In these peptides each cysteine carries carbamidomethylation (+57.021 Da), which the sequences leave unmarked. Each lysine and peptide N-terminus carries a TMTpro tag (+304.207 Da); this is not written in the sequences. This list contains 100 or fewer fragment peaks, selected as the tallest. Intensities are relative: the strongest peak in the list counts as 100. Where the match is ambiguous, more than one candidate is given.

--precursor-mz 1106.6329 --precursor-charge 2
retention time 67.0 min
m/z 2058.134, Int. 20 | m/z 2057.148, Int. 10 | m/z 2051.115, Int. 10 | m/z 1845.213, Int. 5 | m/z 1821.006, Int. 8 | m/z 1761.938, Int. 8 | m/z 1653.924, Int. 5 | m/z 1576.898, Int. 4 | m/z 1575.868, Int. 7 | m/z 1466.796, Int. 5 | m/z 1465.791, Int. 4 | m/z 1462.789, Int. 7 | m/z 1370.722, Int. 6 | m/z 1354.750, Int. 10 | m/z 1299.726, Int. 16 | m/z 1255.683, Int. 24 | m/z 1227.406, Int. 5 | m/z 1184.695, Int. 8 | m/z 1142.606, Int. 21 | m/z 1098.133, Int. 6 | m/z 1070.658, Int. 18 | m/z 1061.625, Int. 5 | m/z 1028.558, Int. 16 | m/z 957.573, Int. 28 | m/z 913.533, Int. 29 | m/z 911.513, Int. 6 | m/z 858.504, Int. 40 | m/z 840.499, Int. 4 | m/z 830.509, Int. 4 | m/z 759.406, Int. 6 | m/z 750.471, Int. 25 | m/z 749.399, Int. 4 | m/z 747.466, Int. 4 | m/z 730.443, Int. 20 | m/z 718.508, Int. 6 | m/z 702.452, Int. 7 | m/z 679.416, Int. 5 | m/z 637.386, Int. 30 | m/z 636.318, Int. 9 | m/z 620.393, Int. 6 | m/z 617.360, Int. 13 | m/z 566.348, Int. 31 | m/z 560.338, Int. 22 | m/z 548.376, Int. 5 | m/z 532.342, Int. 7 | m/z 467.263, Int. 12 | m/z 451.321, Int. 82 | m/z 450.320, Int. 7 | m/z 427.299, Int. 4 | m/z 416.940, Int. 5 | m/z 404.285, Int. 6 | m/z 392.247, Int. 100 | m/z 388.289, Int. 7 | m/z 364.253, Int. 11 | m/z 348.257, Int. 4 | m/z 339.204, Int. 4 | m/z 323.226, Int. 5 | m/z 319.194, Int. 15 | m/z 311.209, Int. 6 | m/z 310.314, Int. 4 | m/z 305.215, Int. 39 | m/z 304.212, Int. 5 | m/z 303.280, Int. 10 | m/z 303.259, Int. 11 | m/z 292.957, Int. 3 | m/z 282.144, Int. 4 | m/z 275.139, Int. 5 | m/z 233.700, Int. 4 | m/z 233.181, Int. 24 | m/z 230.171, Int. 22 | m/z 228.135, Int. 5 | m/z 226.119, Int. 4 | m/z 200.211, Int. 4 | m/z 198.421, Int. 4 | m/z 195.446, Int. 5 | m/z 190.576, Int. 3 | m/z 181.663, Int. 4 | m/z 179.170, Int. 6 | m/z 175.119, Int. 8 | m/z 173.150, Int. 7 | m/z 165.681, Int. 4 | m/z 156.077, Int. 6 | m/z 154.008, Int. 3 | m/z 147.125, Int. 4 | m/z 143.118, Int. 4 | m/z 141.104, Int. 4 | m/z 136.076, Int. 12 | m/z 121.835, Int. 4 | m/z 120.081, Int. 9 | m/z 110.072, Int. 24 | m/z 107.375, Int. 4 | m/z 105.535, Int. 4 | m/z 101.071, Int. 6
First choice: SPAGLQVLNDYLADK
Confidence: confident, 99%
Modified residues: only the fixed ones; Error: +5.2 ppm; Matched intensity: 64%; Backbone bonds with an ion: 13 of 14; Species: Homo sapiens; Precursor neutral mass: 2211.251 Da; Residues whose order the peaks leave open: P2-A3
Matched peaks:
- y1+, 451.321
- y2+, 566.348
- y3+, 637.386
- y4+, 750.471
- y5+, 913.533
- y6+, 1028.558
- y7+, 1142.606
- y8+, 1255.683
- y9+, 1354.750
- y14+, 1821.006
- b1+, 392.247
- b3+, 560.338
- b4+, 617.360
- b5+, 730.443
- b6+, 858.504
- b7+, 957.573
- b8+, 1070.658
- b9+, 1184.695
- b10+, 1299.726
- b11+, 1462.789
- b12+, 1575.868
- b14+, 1761.938
- y10-NH3+, 1465.791
- b6-H2O+, 840.499
- a1+, 364.253
- a3+, 532.342
- a5+, 702.452
- a6+, 830.509
- internal-PAG, 226.119
- internal-QV, 228.135
- internal-PAGL, 339.204
- internal-PAGLQ, 467.263
- imm(Q), 101.071
- imm(Y), 136.076
- tag ion, 305.215
- y10-NH3+ M+1, 1466.796

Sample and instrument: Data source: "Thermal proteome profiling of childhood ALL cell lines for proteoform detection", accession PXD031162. The sample derives from Homo sapiens. Sample details: material: cells; health: childhood B cell precursor acute lymphoblastic leukemia; extract: soluble protein after heat treatment; fraction: 55. Digestion: trypsin. Instrument used: Q Exactive HF. Fragmentation used: HCD.